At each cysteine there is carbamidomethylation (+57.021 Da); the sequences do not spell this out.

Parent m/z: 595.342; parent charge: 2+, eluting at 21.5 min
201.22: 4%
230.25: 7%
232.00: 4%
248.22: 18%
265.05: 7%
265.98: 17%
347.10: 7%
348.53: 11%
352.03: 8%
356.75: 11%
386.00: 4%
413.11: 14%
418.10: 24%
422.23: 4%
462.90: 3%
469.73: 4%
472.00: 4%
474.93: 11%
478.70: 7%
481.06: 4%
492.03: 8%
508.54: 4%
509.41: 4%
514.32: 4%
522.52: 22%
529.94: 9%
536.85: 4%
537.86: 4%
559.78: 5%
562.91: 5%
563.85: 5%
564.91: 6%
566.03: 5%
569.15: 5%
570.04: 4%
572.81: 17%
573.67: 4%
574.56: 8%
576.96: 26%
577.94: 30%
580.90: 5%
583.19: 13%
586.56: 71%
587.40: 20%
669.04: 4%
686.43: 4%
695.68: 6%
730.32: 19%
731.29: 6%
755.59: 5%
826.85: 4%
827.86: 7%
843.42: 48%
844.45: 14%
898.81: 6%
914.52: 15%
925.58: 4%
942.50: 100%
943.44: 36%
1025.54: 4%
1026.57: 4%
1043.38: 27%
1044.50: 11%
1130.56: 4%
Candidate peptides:
* RMLNNTLVTK (90%)
Modifications: none; Theoretical neutral mass: 1188.6649 Da; Share of listed intensity explained: 46%; Bond coverage: 4 of 9; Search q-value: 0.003; From protein: Succinate--CoA ligase [ADP-forming] subunit beta, mitochondrial (Tb10.6k15.3250, Q38AM2); Species: Trypanosoma brucei
Assigned peaks: 942.50 b8, 586.56 precursor-H2O(2+), 843.42 b7, 943.44 b8 iso1, 522.52 b9(2+), 730.32 b6, 248.22 y2, 914.52 a8, 844.45 b7 iso1, 347.10 y3, 731.29 b6 iso1, 1025.54 b9-H2O

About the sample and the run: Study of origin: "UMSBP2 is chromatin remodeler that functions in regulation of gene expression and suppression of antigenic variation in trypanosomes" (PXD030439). The sample material stems from Trypanosoma brucei. Cell lysate passed over TbUMSBP2 affinity column; high-salt eluates separated by SDS-PAGE, bands excised and trypsin-digested; peptides analysed by LC-MS/MS on LTQ Orbitrap. Sample details: material: cell lysate; treatment: affinity pull-down with TbUMSBP2 bait; extract: high-salt eluate, SDS-PAGE gel band, tryptic digest. Digestion protease: trypsin. MS2 spectra: CID, acquired on LTQ Orbitrap. Fragment tolerance: 0.5 m/z.